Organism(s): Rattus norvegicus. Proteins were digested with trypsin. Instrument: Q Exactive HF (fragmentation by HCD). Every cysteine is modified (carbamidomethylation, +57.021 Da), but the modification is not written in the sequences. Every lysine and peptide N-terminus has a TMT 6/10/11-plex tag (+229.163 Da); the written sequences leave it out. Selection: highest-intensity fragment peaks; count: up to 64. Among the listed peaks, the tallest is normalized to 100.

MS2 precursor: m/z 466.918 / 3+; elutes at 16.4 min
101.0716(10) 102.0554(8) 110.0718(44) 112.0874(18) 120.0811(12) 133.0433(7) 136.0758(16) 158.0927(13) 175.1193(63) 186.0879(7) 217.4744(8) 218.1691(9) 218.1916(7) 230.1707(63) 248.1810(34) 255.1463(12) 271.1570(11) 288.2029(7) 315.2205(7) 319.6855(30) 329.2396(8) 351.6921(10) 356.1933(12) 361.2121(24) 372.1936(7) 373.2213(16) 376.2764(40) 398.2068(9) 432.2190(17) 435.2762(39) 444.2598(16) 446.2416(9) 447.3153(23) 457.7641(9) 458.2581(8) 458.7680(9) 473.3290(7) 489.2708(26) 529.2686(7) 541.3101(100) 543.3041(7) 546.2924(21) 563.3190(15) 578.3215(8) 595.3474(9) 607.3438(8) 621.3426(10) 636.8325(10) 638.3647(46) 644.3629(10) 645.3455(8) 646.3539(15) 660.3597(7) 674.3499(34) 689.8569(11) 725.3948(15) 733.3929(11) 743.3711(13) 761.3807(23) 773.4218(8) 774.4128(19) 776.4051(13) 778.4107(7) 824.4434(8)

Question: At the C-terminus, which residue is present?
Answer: Arginine (R)

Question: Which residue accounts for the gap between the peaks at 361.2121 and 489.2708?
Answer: The two peaks differ by 128.0587; this matches glutamine (Q), residue mass 128.0586.

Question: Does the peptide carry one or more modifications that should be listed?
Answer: No modifications to list.

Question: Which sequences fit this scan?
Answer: {"MQGQSPPAPTR": 0.99}

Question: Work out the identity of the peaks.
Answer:
175.1193	y1
373.2213	y3
444.2598	y4
541.3101	y5
271.1570	y5(2+)
638.3647	y6
319.6855	y6(2+)
725.3948	y7
361.2121	b1
489.2708	b2
546.2924	b3
674.3499	b4
761.3807	b5
158.0927	y1-NH3
356.1933	y3-NH3
621.3426	y6-NH3
529.2686	b3-NH3
743.3711	b5-H2O
646.3539	a4
733.3929	a5
186.0879	int. QG
101.0716	imm. Q
112.0874	imm. R-NH3
230.1707	intact tag

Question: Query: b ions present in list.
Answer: b1, b2, b3, b4 and b5.